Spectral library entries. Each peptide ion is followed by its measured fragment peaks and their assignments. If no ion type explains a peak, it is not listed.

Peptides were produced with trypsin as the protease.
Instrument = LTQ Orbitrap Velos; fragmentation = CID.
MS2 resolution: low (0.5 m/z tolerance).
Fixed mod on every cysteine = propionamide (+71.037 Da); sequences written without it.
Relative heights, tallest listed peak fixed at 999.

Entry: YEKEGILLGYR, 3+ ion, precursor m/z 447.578
254.58 [151] y4++
293.13 [65] b2
311.30 [185] y5++
338.07 [91] y2
360.77 [117] b6++
395.16 [999] y3
408.22 [204] b7-H2O++
417.29 [347] b7++
464.83 [58] b8-H2O++
473.86 [292] b8++
508.29 [619] y4
509.27 [94] y4 isotope
524.91 [252] y9++
533.28 [50] b4-NH3
589.59 [69] y10++
621.47 [142] y5
720.32 [300] b6
721.46 [53] b6 isotope
833.39 [237] b7
834.42 [78] b7 isotope
ID confidence: 99%

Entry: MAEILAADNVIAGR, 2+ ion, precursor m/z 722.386
232.03 [88] y2
303.12 [220] y3
332.11 [110] b3
416.26 [229] y4
445.15 [134] b4
558.22 [266] b5
629.35 [438] y6 or b6
744.43 [464] y7
815.44 [823] y8
886.50 [999] y9
887.49 [88] y9 isotope
999.60 [466] y10
1010.52 [102] b10-H2O
1028.43 [282] b10
1141.52 [380] b11
1142.41 [89] b11 isotope
1212.64 [414] b12
ID confidence: 99%

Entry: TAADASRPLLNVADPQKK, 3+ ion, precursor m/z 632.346
359.20 [28] b4
498.98 [32] b10++
500.34 [201] y4
501.43 [51] y4 isotope
555.99 [106] b11++
575.27 [216] y16+++
605.56 [149] b12++
615.40 [83] y5
616.46 [29] y5 isotope
673.39 [34] b7
686.46 [151] y6
687.44 [42] y6 isotope
698.54 [44] b14++
733.51 [106] y13++
769.26 [251] y14++
785.56 [37] y7
826.73 [370] y15++
862.30 [999] y16++
899.57 [40] y8
996.63 [43] b10
ID confidence: 99%